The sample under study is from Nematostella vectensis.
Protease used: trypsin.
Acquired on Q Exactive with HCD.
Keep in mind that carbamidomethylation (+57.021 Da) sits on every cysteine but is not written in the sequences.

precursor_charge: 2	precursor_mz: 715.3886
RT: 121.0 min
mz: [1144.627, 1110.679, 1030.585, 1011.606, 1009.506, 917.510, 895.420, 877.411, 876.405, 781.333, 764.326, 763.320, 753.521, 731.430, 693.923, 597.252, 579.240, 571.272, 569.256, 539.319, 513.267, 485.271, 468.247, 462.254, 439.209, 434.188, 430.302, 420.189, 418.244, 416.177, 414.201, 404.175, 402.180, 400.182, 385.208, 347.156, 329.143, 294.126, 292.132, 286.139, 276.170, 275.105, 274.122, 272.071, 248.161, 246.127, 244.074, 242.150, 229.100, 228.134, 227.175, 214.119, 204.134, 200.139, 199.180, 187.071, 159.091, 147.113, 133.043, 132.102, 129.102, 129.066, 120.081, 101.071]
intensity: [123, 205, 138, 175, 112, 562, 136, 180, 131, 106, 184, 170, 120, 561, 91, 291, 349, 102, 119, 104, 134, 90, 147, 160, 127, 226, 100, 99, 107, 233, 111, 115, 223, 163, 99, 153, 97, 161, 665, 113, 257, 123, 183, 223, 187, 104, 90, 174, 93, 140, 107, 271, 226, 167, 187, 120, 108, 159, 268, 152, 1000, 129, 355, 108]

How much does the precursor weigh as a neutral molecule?
1428.763 Da. Working: subtract the proton mass 1.00728 from the m/z, then multiply by 2.

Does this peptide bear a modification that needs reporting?
No, nothing to report.

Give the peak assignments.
{"y1": 147.113, "y2": 248.161, "y4": 462.254, "y7": 731.430, "y8": 917.510, "y9": 1030.585, "y10": 1144.627, "b2": 187.071, "b3": 286.139, "b4": 400.182, "b5": 513.267, "y1-18": 129.102, "a5": 485.271, "int. DVN": 329.143, "int. GLVD": 385.208, "imm. W": 159.091}

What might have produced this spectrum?
ADVNLWGLVDVTK
Confidence in the match: 99%